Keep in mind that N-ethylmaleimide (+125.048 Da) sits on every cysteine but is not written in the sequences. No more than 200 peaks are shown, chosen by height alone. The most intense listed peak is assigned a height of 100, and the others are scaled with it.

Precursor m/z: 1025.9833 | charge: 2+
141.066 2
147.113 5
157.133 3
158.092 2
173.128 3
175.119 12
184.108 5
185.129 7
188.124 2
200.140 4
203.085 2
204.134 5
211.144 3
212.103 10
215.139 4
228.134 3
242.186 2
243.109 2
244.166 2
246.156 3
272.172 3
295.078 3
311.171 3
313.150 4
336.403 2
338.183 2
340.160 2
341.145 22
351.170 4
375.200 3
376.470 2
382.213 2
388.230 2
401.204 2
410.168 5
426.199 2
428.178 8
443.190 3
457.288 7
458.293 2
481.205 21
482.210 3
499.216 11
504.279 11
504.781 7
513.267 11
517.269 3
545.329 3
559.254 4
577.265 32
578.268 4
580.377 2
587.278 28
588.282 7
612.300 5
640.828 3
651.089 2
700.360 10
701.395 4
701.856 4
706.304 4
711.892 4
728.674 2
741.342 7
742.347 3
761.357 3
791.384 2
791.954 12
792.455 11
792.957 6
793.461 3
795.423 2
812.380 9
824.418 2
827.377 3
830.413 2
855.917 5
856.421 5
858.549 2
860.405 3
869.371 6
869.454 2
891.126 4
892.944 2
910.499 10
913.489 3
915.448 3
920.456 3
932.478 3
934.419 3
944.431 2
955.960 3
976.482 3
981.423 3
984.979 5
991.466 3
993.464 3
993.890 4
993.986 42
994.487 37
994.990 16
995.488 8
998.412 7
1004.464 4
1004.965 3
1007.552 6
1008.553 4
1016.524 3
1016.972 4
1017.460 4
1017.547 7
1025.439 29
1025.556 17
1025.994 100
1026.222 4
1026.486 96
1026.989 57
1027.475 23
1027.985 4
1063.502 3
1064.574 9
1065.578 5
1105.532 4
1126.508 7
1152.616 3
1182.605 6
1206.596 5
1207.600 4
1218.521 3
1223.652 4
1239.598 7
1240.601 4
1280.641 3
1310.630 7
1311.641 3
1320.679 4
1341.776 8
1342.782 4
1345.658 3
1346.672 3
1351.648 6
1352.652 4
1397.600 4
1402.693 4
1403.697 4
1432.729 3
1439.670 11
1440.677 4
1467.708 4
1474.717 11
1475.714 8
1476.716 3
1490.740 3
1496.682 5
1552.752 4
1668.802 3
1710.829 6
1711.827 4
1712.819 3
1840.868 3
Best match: [+26.0157]-NAESAIEALKEYEPEM[+15.9949]GK
Assignment confidence: fairly confident
Close rivals: none
Modifications: an acetaldehyde adduct on the N-terminus and oxidation on M16
Intensity explained: 37%
Bond coverage: 16 of 17
Observed mass: 2049.952 Da
Explained peaks: b1+ (141.066), y1+ (147.113), internal AI-CO (157.133), a2+ (184.108), internal AI (185.129), y2+ (204.134), b2+ (212.103), internal LK (242.186), a3+ (313.150), b3+ (341.145), y3+ (351.170), internal ESAI (401.204), b4-H2O+ (410.168), b4+ (428.178), b5-H2O+ (481.205), b5-H2O+ isotope (482.210), b5+ (499.216), y5-CH4SO+ (513.267), y5-H2O+ (559.254), y5+ (577.265), y5+ isotope (578.268), b6+ (612.300), y6+ (706.304), b7+ (741.342), b7+ isotope (742.347), b8+ (812.380), y15++ (855.917), y15++ isotope (856.421), y7+ (869.371), y8-CH4SO+ (934.419), y17++ (955.960), prec-CH4SO++ (993.986), prec-CH4SO++ isotope (994.487), prec-CH4SO++ 2nd isotope (994.990), prec-CH4SO++ 3rd isotope (995.488), y8+ (998.412), prec-H2O++ (1016.972), y9+ (1126.508), b11+ (1182.605), y10+ (1239.598), y10+ isotope (1240.601), y11+ (1310.630), y11+ isotope (1311.641), b12+ (1345.658), b12+ isotope (1346.672), y12+ (1439.670), y12+ isotope (1440.677), b13+ (1474.717), b13+ isotope (1475.714), b13+ 2nd isotope (1476.716), y13+ (1552.752), y15+ (1710.829), y15+ isotope (1711.827), y15+ 2nd isotope (1712.819), b17-CH4SO+ (1840.868)

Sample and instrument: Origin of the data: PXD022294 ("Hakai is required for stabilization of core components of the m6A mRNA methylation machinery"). Source organism: Drosophila melanogaster. S2R+ cells depleted by dsRNA over 6 days, MG132 for 6 h before RIPA lysis; SILAC heavy/light lysates mixed 1:1, in-gel trypsin digestion, C18 StageTips; LC-MS/MS on Q Exactive Plus, MaxQuant quantification. The sample: strain: S2R+; material: cells; genotype: control knockdown (lacZ dsRNA). Proteins were proteolysed with trypsin. Spectra were acquired by HCD fragmentation; the instrument was Q Exactive Plus.